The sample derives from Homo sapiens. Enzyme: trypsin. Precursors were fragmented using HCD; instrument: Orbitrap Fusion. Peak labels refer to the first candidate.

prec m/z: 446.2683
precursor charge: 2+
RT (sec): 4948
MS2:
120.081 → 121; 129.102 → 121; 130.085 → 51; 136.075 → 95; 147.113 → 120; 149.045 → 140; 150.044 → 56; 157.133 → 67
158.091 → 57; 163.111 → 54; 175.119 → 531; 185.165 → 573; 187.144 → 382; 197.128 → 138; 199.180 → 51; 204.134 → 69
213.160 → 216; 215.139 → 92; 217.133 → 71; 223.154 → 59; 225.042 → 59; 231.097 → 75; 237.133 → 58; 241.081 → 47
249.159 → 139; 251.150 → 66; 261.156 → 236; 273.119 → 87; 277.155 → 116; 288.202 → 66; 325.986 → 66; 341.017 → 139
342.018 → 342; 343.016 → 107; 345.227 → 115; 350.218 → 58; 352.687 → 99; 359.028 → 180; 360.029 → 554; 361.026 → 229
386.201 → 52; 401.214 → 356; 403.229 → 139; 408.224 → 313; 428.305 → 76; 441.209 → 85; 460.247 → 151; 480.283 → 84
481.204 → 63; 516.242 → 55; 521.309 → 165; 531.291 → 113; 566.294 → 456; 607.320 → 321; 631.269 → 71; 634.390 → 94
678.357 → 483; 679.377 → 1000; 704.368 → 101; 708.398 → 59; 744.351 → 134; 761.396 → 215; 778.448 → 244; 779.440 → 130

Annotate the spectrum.
- y1 +R, 175.119
- y3 +ID, 403.229
- y4 +Y, 566.294
- y5 +I, 679.377
- y6 +V, 778.448
- b2 +IV, 213.160
- y1-NH3, 158.091
- y2-NH3, 273.119
- y3-NH3, 386.201
- a2, 185.165
- imm. Y, 136.075

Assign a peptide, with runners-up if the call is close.
IVIYIDR
P(correct): 0.85
Runners-up: LVLYIDR - 0.15
Likely also present: MGPFDVAR (2+, m/z 446.72): y3 345.227, y5 607.320, y6 704.368, y7 761.396